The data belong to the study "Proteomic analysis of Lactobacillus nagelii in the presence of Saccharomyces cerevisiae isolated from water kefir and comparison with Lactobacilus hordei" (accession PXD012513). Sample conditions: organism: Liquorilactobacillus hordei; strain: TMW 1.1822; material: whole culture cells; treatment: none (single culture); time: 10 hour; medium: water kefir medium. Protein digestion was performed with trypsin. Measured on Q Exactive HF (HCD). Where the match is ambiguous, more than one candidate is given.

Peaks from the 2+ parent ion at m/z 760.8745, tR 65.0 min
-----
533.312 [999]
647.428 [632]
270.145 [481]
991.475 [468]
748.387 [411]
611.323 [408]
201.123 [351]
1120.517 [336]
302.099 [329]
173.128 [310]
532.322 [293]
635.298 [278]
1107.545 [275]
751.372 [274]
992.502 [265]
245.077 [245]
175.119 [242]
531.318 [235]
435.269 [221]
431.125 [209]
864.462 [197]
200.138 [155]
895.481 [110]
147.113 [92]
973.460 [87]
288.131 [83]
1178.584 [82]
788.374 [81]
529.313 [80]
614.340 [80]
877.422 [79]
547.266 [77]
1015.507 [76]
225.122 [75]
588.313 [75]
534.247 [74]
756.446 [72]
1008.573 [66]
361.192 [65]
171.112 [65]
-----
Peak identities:
* 147.113 = y1
* 534.247 = y5
* 635.298 = y6
* 748.387 = y7
* 877.422 = y8
* 991.475 = y9
* 1120.517 = y10
* 201.123 = b2
* 200.138 = y2-18
* 973.460 = y9-18
* 270.145 = b3-18
* 173.128 = a2
Top candidate: LSSLENELTNDSAK
Confidence: very strong, 99%
PTMs: none; Theoretical neutral mass: 1519.7366 Da; Cleavages seen: 8 of 13; Measured neutral mass: 1519.734 Da; Residues whose order the peaks leave open: L1-S2, S3-L4, N10-A13